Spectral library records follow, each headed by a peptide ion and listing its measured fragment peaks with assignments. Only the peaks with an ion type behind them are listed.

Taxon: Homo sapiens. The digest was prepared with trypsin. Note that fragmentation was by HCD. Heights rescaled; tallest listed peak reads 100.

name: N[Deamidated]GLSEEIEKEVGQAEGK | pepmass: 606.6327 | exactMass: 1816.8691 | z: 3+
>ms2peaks
101.071	24.04% (imm Q)
102.055	28.00% (imm E)
129.102	100.00% (y1-H2O)
130.086	26.51% (y1-NH3)
145.060	20.53% (a2)
147.113	44.38% (y1)
173.056	26.00% (b2)
204.134	39.70% (y2)
258.145	28.71% (a3)
286.140	11.60% (b3)
333.177	10.92% (y3)
346.124	17.18% (internal SEE)
404.212	18.63% (y4)
473.251	12.26% (y9 2+)
589.294	60.01% (y6)
594.312	16.19% (y11 2+)
658.838	23.16% (y12 2+)
688.366	18.33% (y7)
723.358	21.35% (y13 2+)
758.358	11.92% (y14-NH3 2+)
766.874	98.83% (y14 2+)
817.398	22.63% (y8)
823.413	10.82% (y15 2+)
823.909	14.49% (y15 2+ isotope)
851.928	12.57% (y16 2+)
1074.526	15.30% (y10)
END
Confidence: very high

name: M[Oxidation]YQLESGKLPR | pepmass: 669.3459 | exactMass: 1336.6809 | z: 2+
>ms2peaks
136.076	12.49% (imm Y)
175.119	16.52% (y1)
247.107	17.46% (b2-CH4SO)
272.171	57.52% (y2)
283.110	70.11% (a2)
375.166	28.74% (b3-CH4SO)
385.256	22.05% (y3)
439.164	63.28% (b3)
505.295	16.01% (y9-H2O 2+)
552.253	13.80% (b4)
657.403	97.99% (y6)
786.449	74.30% (y7)
899.529	100.00% (y8)
1010.560	20.57% (y9-NH3)
1027.591	31.44% (y9)
END
Confidence: very high

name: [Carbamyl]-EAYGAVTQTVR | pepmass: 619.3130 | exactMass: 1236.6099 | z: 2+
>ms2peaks
101.072	3.59% (imm Q)
102.055	23.74% (imm E)
112.087	2.37% (imm R-NH3)
136.076	80.47% (imm Y)
145.061	18.01% (a1)
158.092	2.38% (y1-NH3)
173.056	100.00% (b1)
175.119	31.45% (y1)
201.123	4.03% (internal VT)
207.113	10.80% (internal AY-CO)
216.097	2.63% (a2)
221.092	12.13% (internal YG)
226.082	3.05% (b2-H2O)
228.135	3.01% (internal GAV)
230.114	4.62% (internal TQ)
235.108	4.43% (internal AY)
244.093	72.82% (b2)
274.185	2.68% (y2)
292.128	17.41% (internal AYG)
375.236	4.47% (y3)
407.156	8.25% (b3)
464.176	16.10% (b4)
503.292	12.93% (y4)
604.341	40.00% (y5)
703.405	25.93% (y6)
774.447	18.60% (y7)
814.448	2.92% (y8-NH3)
831.467	78.14% (y8)
994.533	15.34% (y9)
END
Confidence: very high

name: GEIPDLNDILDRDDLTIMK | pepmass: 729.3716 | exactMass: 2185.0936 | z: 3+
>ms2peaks
104.053	16.05% (imm M)
129.102	57.23% (y1-H2O)
130.087	31.27% (y1-NH3)
147.113	60.25% (y1)
159.077	52.20% (a2)
183.149	24.13% (internal IP-CO)
185.092	14.06% (internal PD-CO)
187.072	100.00% (b2)
187.144	21.95% (internal LT-CO)
211.145	15.84% (internal IP)
213.087	58.74% (internal PD)
215.140	11.78% (internal LT)
260.143	10.54% (y2-H2O)
272.162	11.07% (a3)
278.153	69.97% (y2)
300.155	10.45% (b3)
326.171	12.54% (internal IPD)
343.160	11.57% (internal DLN)
391.237	15.76% (y3)
440.217	9.77% (internal PDLN)
492.288	9.16% (y4)
555.240	24.99% (internal PDLND)
605.369	13.62% (y5)
629.656	43.46% (y16 3+)
666.861	14.27% (y11 2+)
781.399	19.04% (y13 2+)
837.941	38.23% (y14 2+)
895.455	39.53% (y15 2+)
943.982	83.35% (y16 2+)
991.526	11.57% (y8)
1219.637	8.02% (y10)
END
Confidence: very high